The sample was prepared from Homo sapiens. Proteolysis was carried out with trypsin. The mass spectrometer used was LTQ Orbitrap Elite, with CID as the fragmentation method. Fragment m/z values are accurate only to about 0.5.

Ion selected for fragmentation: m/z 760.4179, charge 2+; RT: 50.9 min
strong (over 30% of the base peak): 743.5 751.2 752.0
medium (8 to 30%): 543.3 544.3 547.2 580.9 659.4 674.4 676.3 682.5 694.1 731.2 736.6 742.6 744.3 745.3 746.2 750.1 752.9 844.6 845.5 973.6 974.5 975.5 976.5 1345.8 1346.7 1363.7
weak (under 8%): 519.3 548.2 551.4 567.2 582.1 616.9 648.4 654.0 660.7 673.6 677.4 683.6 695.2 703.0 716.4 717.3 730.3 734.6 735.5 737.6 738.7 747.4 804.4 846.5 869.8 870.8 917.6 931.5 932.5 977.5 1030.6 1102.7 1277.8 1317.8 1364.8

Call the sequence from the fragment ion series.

Since the precursor at m/z 760.4179 has charge 2+, its neutral mass is 1518.821 Da.

y-ion ladder, read starting at the C-terminus, from H2O plus a proton (19.018):
y? 716.4: +697.4 = a gap (residues unknown)
y? 844.6: +128.2 = K/Q
y? 973.6: +129.0 = E
y? 1102.7: +129.1 = E
y? 1363.7: +261.0 = a gap that fits C(+57.02) + T, or F + N, or M(+15.99) + N (order open)
MH+ - last y ion: 156.1 = R

b series | from N-terminus | start H+ (1.007):
b? 547.2: +546.2 = a gap (residues unknown)
b? 676.3: +129.1 = E
b? 804.4: +128.1 = K/Q
b? 917.6: +113.2 = L/I
b? 1030.6: +113.0 = L/I
b? 1345.8: +315.2 = a gap that fits E + W (order open)
Last b -> MH+ - H2O (whole peptide): 156.0 = R

From these steps alone: R[261.0]EE(K/Q)LL[315.2]R. Each L may be isoleucine.

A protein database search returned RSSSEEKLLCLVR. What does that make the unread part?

261.0 Da is SSS, whose residues add up to 261.096.
315.2 Da is CLV, whose residues add up to 315.162.
Whole peptide: calculated 1518.819 Da, measured 1518.821.

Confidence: firm, 99%
Explained peaks: {"a5": 519.3, "b5": 547.2, "a6": 648.4, "b6": 676.3, "b6 M+1": 677.4, "y12++": 682.5, "y6": 716.4, "p-H2O++": 751.2, "b7": 804.4, "y7": 844.6, "b8": 917.6, "y8": 973.6, "y8 M+1": 974.5, "b9": 1030.6, "y9": 1102.7, "a12": 1317.8, "b12": 1345.8, "y12": 1363.7, "y12 M+1": 1364.8}